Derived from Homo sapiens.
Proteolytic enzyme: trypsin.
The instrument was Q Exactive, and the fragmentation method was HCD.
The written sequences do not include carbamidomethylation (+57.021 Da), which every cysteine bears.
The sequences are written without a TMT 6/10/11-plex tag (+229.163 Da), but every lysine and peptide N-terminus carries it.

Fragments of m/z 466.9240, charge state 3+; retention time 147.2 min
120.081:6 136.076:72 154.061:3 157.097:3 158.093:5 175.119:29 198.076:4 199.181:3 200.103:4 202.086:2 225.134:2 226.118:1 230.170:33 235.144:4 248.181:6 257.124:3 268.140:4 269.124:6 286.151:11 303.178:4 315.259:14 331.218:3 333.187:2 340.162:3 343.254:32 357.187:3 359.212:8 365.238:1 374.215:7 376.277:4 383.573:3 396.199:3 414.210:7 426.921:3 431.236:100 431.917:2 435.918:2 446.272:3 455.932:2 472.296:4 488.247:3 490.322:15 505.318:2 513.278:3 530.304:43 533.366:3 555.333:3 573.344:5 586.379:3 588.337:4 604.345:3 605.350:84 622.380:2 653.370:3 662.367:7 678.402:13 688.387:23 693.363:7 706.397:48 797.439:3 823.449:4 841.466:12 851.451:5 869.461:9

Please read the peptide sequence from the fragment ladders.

A precursor at m/z 466.9240 with charge 3+ means a neutral mass of 1397.750 Da.

Take water plus a proton (19.018) as the start and read the y series from the C-terminus:
y1 175.119: +156.101 = R
y2 303.178: +128.059 = Q
y3 374.215: +71.037 = A
y4 431.236: +57.021 = G
y5 530.304: +99.068 = V
y6 693.363: +163.059 = Y
Intact peptide (MH+) less the final y ion: 705.39 = a gap, left open

From the N-terminus, the b series, with one proton (1.007) as its origin:
b1 343.254: +342.247 = L/I with the terminal +229.16
b2 490.322: +147.068 = F
b3 605.350: +115.028 = D
b4 706.397: +101.047 = T
b5 869.461: +163.064 = Y

IFDTYVGAQR matches; calculated mass 1397.751 Da. These steps cannot tell L from I.

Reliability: 99%
Identified fragments: 120.081 (imm F) | 136.076 (imm Y) | 157.097 (internal-VG) | 158.093 (y1-NH3) | 175.119 (y1) | 200.103 (internal-AQ) | 230.170 (intact tag) | 257.124 (internal-GAQ) | 286.151 (y2-NH3) | 303.178 (y2) | 315.259 (a1) | 343.254 (b1) | 357.187 (y3-NH3) | 374.215 (y3) | 414.210 (y4-NH3) | 431.236 (y4) | 490.322 (b2) | 513.278 (y5-NH3) | 530.304 (y5) | 605.350 (b3) | 678.402 (a4) | 688.387 (b4-H2O) | 693.363 (y6) | 706.397 (b4) | 841.466 (a5) | 851.451 (b5-H2O) | 869.461 (b5)